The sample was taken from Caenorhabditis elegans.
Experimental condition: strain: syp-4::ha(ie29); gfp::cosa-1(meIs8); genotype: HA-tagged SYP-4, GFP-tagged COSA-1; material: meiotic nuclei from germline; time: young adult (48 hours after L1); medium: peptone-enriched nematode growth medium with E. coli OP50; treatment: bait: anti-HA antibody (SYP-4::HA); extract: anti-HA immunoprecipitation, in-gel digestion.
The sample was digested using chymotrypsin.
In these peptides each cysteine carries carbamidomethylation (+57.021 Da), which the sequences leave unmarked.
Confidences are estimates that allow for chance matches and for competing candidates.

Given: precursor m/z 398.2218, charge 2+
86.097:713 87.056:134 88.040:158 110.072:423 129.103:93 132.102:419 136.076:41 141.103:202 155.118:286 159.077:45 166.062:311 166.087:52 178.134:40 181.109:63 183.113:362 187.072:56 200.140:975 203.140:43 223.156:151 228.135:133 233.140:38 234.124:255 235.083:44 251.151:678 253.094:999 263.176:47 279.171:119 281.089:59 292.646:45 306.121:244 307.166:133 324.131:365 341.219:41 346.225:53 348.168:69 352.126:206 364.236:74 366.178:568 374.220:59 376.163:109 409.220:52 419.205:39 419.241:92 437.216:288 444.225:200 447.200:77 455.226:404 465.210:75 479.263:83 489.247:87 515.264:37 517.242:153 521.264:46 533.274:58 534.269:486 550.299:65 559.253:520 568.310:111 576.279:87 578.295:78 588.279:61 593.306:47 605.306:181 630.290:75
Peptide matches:
- NLIHDAL (probable, 90%)
PTMs: none
Calculated mass: 794.4287 Da
Explained intensity: 42%
Bond coverage: 4 of 6
Protein: Prion-like-(Q/N-rich)-domain-bearing protein (pqn-70, Q7JLH5)
Protein positions: 191-197
Taxon: Caenorhabditis elegans
Precursor neutral mass: 794.429 Da
Specificity: one end was not made by the enzyme
Fragment annotation: imm(L/I) (86.097); a1+ (87.056); imm(D) (88.040); imm(H) (110.072); y1+ (132.102); a2+ (200.140); y2+ (203.140); b2+ (228.135); int. HDA (324.131); b3+ (341.219); int. LIH (364.236); int. IHD (366.178); y4-H2O+ (437.216); y4+ (455.226); int. LIHD (479.263); y5-H2O+ (550.299); y5+ (568.310); b5-NH3+ (576.279); b5+ (593.306)